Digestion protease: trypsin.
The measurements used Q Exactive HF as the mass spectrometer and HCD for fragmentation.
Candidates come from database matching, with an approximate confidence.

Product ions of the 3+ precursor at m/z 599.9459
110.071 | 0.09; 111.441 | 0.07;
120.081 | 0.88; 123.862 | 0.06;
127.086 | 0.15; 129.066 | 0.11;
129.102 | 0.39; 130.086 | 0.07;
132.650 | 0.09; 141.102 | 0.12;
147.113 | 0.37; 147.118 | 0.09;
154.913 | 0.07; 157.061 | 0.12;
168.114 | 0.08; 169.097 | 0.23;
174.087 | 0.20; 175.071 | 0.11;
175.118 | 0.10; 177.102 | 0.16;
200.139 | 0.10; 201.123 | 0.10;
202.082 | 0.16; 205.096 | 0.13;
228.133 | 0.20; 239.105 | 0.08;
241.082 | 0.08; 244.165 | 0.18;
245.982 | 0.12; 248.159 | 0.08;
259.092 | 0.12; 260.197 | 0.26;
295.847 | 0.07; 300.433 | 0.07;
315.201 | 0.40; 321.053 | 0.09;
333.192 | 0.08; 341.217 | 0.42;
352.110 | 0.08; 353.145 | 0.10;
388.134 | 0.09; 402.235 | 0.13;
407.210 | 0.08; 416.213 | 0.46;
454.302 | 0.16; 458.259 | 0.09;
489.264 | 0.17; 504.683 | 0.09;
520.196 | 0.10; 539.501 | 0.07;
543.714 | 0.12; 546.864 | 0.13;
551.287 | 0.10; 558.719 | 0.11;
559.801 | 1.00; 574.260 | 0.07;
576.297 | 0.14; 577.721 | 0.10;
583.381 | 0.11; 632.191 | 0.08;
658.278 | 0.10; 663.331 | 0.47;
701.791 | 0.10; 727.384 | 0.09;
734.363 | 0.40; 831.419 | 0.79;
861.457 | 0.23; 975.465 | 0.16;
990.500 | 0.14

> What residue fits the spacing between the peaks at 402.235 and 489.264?
Gap of 87.029 observed, consistent with residue mass 87.032 for serine (S).

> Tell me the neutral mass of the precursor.
The value is 1796.816 Da, the product of (m/z − 1.00728) and 3.

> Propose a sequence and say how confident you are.
NSSSSGVGFGSPASSSSPAK
Est. probability: 0.99

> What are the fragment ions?
F immonium at 120.08, y1-H2O at 129.10, y1-NH3 at 130.09, int(PA-CO) at 141.10, y1 at 147.11, int(SS-H2O) at 157.06, int(PA) at 169.10, a2 at 174.09, int(SS) at 175.07, int(GF-CO) at 177.10, y2-H2O at 200.14, y2-NH3 at 201.12, b2 at 202.08, int(GF) at 205.10, y3 at 315.20, y4 at 402.24, y9-H2O(2+) at 407.21, y9(2+) at 416.21, y5 at 489.26, b6 at 520.20, y6 at 576.30, b8-H2O at 658.28, y7 at 663.33, y8 at 734.36, y9 at 831.42, y11 at 975.47

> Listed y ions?
y1, y3, y4, y5, y6, y7, y8, y9 and y11.

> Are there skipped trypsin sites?
It has none.

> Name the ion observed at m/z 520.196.
The ion observed at m/z 520.196 is b6. It represents the first 6 residues (NSSSSG), charge 1+.